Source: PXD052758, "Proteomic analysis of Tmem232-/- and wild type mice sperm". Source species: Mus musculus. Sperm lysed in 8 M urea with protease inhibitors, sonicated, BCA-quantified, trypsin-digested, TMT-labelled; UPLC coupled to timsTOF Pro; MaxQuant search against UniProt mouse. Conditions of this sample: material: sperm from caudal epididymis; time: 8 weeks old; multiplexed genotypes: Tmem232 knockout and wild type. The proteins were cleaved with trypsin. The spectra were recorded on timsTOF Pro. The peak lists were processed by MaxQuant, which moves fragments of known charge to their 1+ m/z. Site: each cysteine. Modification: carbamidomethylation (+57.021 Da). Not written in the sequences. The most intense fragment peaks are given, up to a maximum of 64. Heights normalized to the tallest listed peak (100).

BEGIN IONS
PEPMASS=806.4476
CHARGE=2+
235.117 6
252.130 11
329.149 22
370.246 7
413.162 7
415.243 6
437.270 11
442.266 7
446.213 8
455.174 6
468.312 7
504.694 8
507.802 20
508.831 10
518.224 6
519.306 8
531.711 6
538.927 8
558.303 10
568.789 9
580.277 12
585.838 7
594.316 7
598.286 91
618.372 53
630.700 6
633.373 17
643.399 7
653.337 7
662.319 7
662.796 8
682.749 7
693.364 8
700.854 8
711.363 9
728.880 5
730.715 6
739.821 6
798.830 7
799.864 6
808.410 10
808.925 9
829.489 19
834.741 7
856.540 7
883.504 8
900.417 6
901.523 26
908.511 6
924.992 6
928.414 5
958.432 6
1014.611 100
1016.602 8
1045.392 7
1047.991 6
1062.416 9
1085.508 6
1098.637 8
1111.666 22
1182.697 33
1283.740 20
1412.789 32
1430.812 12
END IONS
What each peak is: 329.149 [y_2], 598.286 [y_5], 711.363 [y_6], 519.306 [b_5], 618.372 [b_6], 901.523 [b_9], 1014.611 [b_10], 507.802 [b_10²⁺], 1111.666 [b_11], 1182.697 [b_12], 1283.740 [b_13], 1430.812 [b_14], 580.277 [y_5-H2O], 693.364 [y_6-H2O], 883.504 [b_9-H2O], 442.266 [b_9-H2O²⁺], 633.373 [b_13-H2O²⁺], 1412.789 [b_14-H2O], 235.117 [internal PH]
Suggested sequence: GKPHVVPSVLPATFY 0.99
Chemical formula: C78H118N18O19
Mass error: -0.9 ppm
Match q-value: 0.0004
Source protein: Alpha-N-acetylgalactosaminide alpha-2,6-sialyltransferase 2 (St6galnac2, C0J8I2)
Position in protein: 234-248
Measured neutral mass: 1610.881 Da
Peptide ends: one end was not made by the enzyme